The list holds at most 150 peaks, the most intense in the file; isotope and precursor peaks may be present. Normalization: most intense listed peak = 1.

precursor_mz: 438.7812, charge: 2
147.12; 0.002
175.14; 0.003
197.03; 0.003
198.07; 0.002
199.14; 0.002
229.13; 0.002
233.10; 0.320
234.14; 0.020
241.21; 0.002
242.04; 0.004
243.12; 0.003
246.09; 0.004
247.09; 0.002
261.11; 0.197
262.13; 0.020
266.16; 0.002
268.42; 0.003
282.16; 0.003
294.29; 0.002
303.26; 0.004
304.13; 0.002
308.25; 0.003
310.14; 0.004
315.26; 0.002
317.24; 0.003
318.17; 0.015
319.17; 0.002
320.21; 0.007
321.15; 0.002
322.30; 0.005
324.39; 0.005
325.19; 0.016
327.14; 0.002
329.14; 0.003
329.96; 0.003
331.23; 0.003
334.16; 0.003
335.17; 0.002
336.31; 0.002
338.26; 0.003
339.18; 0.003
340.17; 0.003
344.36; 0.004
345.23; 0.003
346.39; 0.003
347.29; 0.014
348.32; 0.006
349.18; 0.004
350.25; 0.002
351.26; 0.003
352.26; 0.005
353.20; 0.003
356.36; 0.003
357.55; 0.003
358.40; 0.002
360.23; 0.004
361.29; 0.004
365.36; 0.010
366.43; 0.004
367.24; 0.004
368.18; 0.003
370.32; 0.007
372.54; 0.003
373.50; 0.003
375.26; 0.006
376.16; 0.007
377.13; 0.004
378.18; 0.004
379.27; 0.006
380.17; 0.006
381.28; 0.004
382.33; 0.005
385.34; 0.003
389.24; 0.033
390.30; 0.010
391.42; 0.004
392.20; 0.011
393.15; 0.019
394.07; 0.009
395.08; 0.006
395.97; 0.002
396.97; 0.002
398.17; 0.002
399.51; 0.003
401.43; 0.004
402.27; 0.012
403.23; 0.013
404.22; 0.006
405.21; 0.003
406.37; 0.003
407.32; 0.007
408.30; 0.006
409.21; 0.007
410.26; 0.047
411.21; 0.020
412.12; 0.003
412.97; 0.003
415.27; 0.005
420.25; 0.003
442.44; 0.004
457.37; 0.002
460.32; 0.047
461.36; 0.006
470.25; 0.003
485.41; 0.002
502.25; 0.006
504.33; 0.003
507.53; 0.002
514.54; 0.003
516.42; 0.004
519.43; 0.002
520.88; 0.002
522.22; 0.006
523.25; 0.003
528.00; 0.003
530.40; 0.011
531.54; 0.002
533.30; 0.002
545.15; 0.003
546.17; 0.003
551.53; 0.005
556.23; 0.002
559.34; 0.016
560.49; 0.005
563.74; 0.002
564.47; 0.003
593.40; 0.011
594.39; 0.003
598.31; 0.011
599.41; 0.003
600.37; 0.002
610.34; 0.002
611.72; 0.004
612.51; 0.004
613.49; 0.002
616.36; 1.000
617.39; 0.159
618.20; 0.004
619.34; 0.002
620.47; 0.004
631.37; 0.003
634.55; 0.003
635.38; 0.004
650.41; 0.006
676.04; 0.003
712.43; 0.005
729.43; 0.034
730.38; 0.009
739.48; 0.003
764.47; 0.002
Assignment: FLGVLTVK
Confidence: 99%
PTMs: none
Elemental formula: C43H73N9O10
Theoretical neutral mass: 875.5480 Da
Share of listed intensity explained: 71%
Cleavages seen: 3 of 7
Protein: Histidine ammonia-lyase (TCDM_05967, V5BD20)
Species: Trypanosoma cruzi
Measured neutral mass: 875.548 Da
Residues whose order the peaks leave open: G3-V4, L5-K8
Peak assignments: a2 233.10, b2 261.11, a4 389.24, y4 460.32, y4 M+1 461.36, y6 616.36, y6 M+1 617.39, y7 729.43

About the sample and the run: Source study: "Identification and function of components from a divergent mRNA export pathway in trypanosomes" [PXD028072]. The sample was obtained from Trypanosoma cruzi Dm28c. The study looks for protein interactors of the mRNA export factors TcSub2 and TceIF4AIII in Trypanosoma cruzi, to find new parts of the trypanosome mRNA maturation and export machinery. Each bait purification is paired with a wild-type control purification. enzyme=trypsin. MS instrument: LTQ Orbitrap XL ETD. Low-resolution MS/MS; allow 0.5 m/z on fragment masses.